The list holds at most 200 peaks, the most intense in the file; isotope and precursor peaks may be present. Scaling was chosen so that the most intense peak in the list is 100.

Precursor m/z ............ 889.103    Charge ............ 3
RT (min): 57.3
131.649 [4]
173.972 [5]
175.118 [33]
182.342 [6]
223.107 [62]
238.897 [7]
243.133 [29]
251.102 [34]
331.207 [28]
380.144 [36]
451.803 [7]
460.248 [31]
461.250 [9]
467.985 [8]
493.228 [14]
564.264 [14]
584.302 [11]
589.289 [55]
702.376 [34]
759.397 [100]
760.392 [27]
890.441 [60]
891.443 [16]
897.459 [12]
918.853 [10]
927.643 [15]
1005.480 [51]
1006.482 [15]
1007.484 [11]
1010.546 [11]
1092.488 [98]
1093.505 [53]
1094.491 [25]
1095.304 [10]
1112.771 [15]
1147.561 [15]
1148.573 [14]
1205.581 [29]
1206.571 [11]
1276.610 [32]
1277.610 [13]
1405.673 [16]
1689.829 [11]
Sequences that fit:
1. SYELAGGDLAGLLEALSDMGLEEGVR (prob. 0.99)
Modified residues: none; Share of listed intensity explained: 63%; Bond coverage: 15 of 25; Protein: Nuclear factor NF-kappa-B p100 subunit (NFKB2, Q00653); Observed mass: 2664.287 Da; Stretches of unproven order: S1-Y2, G6-L12, S17-M19, G24-V25
Peak assignments: y7 = 759.40; y10 = 1092.49; a2 = 223.11; y5 = 589.29; b3 = 380.14; y6 = 702.38; b2 = 251.10; y1 = 175.12; y12 = 1276.61; y4 = 460.25; internal-EL = 243.13; y11 = 1205.58; y3 = 331.21; y13 = 1405.67; b12 = 1147.56; b5 = 564.26; b4 = 493.23; b12 isotope = 1148.57; y12 isotope = 1277.61; y4 isotope = 461.25

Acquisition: Derived from Homo sapiens. The proteins underwent trypsin digestion. Precursor fragmentation: HCD.